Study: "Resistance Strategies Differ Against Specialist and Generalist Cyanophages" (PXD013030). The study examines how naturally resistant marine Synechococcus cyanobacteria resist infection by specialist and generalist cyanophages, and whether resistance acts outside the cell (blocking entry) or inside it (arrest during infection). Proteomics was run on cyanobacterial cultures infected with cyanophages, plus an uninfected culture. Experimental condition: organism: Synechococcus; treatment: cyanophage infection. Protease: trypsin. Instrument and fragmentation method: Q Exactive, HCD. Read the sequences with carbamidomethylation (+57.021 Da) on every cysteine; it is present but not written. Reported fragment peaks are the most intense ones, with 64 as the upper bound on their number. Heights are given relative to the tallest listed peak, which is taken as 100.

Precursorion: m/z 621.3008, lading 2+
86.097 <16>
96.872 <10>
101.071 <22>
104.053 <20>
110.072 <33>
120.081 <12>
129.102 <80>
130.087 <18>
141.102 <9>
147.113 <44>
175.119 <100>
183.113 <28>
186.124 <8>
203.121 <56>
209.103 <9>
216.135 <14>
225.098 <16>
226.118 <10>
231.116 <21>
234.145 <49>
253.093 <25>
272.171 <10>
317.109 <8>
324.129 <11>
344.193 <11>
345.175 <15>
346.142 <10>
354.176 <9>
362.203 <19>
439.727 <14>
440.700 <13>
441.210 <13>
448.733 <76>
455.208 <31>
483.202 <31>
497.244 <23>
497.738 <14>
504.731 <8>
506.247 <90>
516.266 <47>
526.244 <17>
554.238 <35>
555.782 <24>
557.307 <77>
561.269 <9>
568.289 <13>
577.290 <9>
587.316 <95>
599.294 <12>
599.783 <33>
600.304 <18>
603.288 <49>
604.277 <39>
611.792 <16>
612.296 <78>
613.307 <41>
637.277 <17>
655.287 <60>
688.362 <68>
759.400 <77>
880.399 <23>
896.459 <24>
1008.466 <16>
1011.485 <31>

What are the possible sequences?
MVDHATPQQSK - secure, 99%

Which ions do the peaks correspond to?
ion	m/z
y1	147.113
y2	234.145
y3	362.203
y5	587.316
y6	688.362
y7	759.400
y8	896.459
y8++	448.733
y9	1011.485
y9++	506.247
y10++	555.782
b2	231.116
b3	346.142
b4	483.202
b5	554.238
b6	655.287
b8	880.399
b8++	440.700
b9	1008.466
b9++	504.731
y1-H2O	129.102
y1-NH3	130.087
y2-H2O	216.135
y3-H2O	344.193
y3-NH3	345.175
y8-H2O++	439.727
y9-H2O++	497.244
y9-NH3++	497.738
b6-H2O	637.277
a2	203.121
a4	455.208
a5	526.244
precursor-H2O++	612.296
int(HA)	209.103
int(DH-CO)	225.098
int(PQ)	226.118
int(DH)	253.093
int(DHA)	324.129
int(PQQ)	354.176
int(PQQS)	441.210
imm. Q	101.071
imm. M	104.053
imm. H	110.072